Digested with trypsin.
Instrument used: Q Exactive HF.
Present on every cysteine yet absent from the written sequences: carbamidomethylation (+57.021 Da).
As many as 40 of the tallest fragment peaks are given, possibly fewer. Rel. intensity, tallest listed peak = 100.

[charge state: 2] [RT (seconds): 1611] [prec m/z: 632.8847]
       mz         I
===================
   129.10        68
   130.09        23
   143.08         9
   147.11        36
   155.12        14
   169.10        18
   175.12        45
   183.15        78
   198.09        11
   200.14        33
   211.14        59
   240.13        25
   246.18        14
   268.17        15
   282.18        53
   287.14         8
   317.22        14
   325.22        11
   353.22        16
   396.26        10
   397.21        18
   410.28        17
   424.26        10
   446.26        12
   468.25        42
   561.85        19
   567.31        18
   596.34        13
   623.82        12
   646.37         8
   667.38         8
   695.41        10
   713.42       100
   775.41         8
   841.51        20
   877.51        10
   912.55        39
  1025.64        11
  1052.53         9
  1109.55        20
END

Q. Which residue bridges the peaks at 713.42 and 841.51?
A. A difference of 128.09 is observed; it matches lysine (K), residue mass 128.09.

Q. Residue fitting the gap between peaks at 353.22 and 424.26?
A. For a gap of 71.04, the match is alanine (A), with residue mass 71.04.

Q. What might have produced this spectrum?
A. AAPLAKPAVEAVK
Est. probability: 99%

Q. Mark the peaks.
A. 129.10: y1-18; 130.09: y1-17; 143.08: b2; 147.11: y1; 240.13: b3; 246.18: y2; 268.17: b6-17^2; 282.18: internal APL; 317.22: y3; 325.22: a4; 353.22: b4; 396.26: a5; 397.21: internal PAVE; 410.28: internal PLAK; 424.26: b5; 446.26: y4; 468.25: internal PAVEA; 561.85: y11^2; 567.31: internal PAVEAV; 695.41: y7-18; 713.42: y7; 841.51: y8; 912.55: y9; 1025.64: y10

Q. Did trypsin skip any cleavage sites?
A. None present.

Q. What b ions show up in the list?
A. b2, b3, b4 and b5.

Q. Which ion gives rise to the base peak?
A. The annotation at m/z 713.42 is y7, which stands for the last 7 residues (PAVEAVK), charge 1+.

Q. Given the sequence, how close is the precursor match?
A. Against the calculated m/z of 632.8848, the error is -0.2 ppm.